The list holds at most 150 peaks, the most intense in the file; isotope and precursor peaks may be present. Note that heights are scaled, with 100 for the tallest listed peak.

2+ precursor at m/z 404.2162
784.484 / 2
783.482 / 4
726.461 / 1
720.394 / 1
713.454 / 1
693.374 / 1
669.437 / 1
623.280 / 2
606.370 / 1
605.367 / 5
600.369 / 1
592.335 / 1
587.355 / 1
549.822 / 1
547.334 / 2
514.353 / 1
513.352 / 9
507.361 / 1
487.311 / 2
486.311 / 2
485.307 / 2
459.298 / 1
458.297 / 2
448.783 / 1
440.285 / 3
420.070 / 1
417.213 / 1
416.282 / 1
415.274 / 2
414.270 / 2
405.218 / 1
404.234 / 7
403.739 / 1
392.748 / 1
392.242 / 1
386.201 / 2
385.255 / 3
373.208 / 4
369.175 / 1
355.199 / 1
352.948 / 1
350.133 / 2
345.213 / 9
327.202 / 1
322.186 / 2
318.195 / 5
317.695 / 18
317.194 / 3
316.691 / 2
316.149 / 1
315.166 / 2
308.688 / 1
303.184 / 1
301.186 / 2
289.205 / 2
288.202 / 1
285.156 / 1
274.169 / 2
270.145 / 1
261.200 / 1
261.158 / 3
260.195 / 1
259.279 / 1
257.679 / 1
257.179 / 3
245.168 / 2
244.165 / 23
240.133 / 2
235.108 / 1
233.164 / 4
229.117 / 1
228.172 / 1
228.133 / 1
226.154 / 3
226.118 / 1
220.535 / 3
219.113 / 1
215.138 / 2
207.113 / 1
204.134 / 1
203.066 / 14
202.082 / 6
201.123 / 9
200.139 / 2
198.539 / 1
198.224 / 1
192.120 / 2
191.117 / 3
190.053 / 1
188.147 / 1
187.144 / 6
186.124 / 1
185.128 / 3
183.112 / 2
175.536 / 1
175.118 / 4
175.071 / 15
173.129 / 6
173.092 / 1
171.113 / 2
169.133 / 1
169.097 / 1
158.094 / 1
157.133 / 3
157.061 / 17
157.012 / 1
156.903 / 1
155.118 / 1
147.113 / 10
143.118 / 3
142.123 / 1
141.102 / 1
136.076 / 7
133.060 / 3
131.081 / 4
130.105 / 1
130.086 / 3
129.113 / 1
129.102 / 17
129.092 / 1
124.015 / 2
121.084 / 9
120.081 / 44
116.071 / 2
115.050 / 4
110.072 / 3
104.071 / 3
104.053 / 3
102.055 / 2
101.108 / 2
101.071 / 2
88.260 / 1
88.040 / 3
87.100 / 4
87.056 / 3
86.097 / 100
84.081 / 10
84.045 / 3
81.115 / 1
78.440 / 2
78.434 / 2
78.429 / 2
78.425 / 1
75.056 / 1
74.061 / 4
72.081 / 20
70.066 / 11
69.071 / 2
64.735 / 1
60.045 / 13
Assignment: SDFLTPK, almost certain, 99%
PTMs: none; Elemental formula: C37H58N8O12; Error: +0.5 ppm; Explained intensity: 54%; Backbone bonds with an ion: 6 of 6; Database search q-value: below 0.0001; From protein: DNA/RNA-binding protein KIN17 (KIN, O60870); Protein's organism: Homo sapiens; Residues whose order the peaks leave open: none
Peak assignments:
- 60.045: a(1)
- 70.066: immonium P
- 74.061: immonium T
- 84.081: immonium K-NH3
- 86.097: immonium L/I
- 87.100: immonium L/I 13C
- 88.040: immonium D
- 101.108: immonium K
- 120.081: immonium F
- 121.084: immonium F 13C
- 129.102: y(1)-H2O
- 130.086: y(1)-NH3
- 130.105: y(1)-H2O 13C
- 147.113: y(1)
- 175.071: a(2)
- 187.144: int LT-CO
- 188.147: int LT-CO 13C
- 203.066: b(2)
- 215.138: int LT
- 226.154: y(2)-H2O
- 233.164: int FL-CO
- 244.165: y(2)
- 245.168: y(2) 13C
- 261.158: int FL
- 303.184: y(5)++
- 327.202: y(3)-H2O
- 345.213: y(3)
- 350.133: b(3)
- 440.285: y(4)-H2O
- 458.297: y(4)
- 459.298: y(4) 13C
- 587.355: y(5)-H2O
- 605.367: y(5)
- 606.370: y(5) 13C
- 720.394: y(6)
Likely co-fragmented peptide: ISDLGGGVPLRK (3+, m/z 404.58): b(2) 201.123, b(3) 316.149, y(4) 513.352, y(6) 669.437, y(7) 726.461, y(8) 783.482

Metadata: The analysed material came from Homo sapiens. The digest was prepared with trypsin. MS instrument: Q Exactive HF-X | fragmentation: HCD.